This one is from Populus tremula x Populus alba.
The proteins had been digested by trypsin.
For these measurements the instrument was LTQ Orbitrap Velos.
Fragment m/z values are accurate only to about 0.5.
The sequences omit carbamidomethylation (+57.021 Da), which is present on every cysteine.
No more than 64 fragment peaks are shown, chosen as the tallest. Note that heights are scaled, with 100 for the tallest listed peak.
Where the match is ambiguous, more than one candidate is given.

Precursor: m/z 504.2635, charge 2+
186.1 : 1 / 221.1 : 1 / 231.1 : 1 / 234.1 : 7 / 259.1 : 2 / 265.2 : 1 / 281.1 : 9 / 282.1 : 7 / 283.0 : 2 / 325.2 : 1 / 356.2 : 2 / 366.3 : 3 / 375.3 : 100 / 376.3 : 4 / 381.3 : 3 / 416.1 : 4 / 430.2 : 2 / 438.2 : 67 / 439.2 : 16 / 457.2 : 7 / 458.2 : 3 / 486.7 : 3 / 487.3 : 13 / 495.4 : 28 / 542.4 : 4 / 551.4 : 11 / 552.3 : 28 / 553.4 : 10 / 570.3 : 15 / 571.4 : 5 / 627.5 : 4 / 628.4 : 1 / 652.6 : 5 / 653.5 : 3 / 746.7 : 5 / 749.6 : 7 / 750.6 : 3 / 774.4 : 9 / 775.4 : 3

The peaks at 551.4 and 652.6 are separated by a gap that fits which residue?
Measured gap 101.2 versus residue mass 101.0: a match to threonine (T).

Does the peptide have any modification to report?
Yes, list cyclisation to pyroglutamate on the N-terminus.

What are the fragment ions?
234.1 = y2+ | 381.3 = y3+ | 438.2 = y4+ | 551.4 = y5+ | 652.6 = y6+ | 749.6 = y7+ | 375.3 = y7++ | 457.2 = b4+ | 570.3 = b5+ | 627.5 = b6+ | 774.4 = b7+ | 552.3 = b5-H2O+ | 542.4 = a5+ | 495.4 = precursor-H2O++ | 571.4 = b5+ 13C | 628.4 = b6+ 13C | 653.5 = y6+ 13C | 750.6 = y7+ 13C | 775.4 = b7+ 13C

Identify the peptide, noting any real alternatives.
[-17.0265]-QFPTIGFSK - 99%

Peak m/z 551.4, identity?
Ion: y5+. m/z: 551.4. Corresponds to the last 5 residues (IGFSK), charge 1+.